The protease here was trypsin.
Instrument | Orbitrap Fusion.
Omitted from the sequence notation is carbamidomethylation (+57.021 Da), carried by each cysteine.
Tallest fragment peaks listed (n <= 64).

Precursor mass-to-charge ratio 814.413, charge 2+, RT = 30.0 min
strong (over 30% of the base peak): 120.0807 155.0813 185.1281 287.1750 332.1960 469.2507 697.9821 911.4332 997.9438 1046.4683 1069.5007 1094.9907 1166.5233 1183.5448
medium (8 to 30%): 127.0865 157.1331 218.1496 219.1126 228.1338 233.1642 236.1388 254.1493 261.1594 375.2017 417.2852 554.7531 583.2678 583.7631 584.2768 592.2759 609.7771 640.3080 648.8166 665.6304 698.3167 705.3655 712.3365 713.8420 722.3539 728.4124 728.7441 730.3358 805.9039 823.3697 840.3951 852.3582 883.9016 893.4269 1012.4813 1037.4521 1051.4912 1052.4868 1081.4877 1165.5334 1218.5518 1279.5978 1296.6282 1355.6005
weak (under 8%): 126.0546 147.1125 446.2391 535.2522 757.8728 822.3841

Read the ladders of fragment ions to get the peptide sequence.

The precursor has m/z 814.413 and charge 2+, which gives a neutral mass of 1626.811 Da.

y ions, from the C-terminus, starting at water plus a proton (19.018):
y1 147.1125: +128.0947 = K
y2 218.1496: +71.0371 = A
y4 469.2507: +251.1011 = a mass that would fit H + N
y5 584.2768: +115.0261 = D
y6 712.3365: +128.0597 = Q
y7 840.3951: +128.0586 = Q
y8 911.4332: +71.0381 = A
y9 1012.4813: +101.0481 = T
y10 1069.5007: +57.0194 = G
y11 1183.5448: +114.0441 = N
What remains between the final y ion and the whole peptide (MH+)? 444.27 = an unresolved gap

b series, read from the N-terminus, beginning at a proton (1.007):
b2 185.1281: +184.1208 = a mass that would fit A + L/I
b3 332.1960: +147.0679 = F
b? 1296.6282: +964.4322 = an unresolved gap
End of the b ladder to MH+ - H2O: 313.18 = an unresolved gap

b 332.1960 plus y 1183.5448 differs from the neutral mass plus two protons by 113.09 = L/I
b 1296.6282 plus y 469.2507 differs from the neutral mass plus two protons by 137.05 = H
b 1296.6282 plus y 218.1496 differs from the neutral mass plus two protons by 114.05 = N

Together the steps give <gap 184.1208>FLNGTAQQDHNAK, with each open stretch written as its mass. Each L may be isoleucine.

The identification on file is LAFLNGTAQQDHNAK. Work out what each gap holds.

The gap of 184.1208 is LA, calculated 184.121.
Its calculated mass is 1626.811 Da, and the precursor gives 1626.811.

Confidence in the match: 0.99
Assigned peaks: 332.1960 b3; 120.0807 immonium F; 1183.5448 y11; 1069.5007 y10; 185.1281 b2; 469.2507 y4; 911.4332 y8; 1166.5233 y11-NH3; 1296.6282 b12; 233.1642 int. FL-CO; 592.2759 y11²⁺; 722.3539 y13²⁺; 157.1331 a2; 823.3697 y7-NH3; 1165.5334 y11-H2O; 1012.4813 y9; 648.8166 b12²⁺; 712.3365 y6; 261.1594 int. FL; 840.3951 y7; 584.2768 y5; 583.7631 y11-NH3²⁺; 713.8420 y13-NH3²⁺; 893.4269 y8-H2O; 805.9039 precursor-NH3²⁺; 583.2678 y11-H2O²⁺; 228.1338 int. LN; 640.3080 b12-NH3²⁺; 219.1126 int. AF; 1051.4912 y10-H2O; 218.1496 y2; 1279.5978 b12-NH3; 375.2017 int. FLN; 147.1125 y1; 535.2522 y10²⁺; 446.2391 int. AFLN; 757.8728 y14²⁺; 822.3841 y7-H2O
Likely interfering peptide: GPVPPPMHHHHHGMGMPYGGVGR [z=3] - 155.0813 b2; 254.1493 b3; 705.3655 y7; 1081.4877 y11; 1218.5518 y12; 1355.6005 y13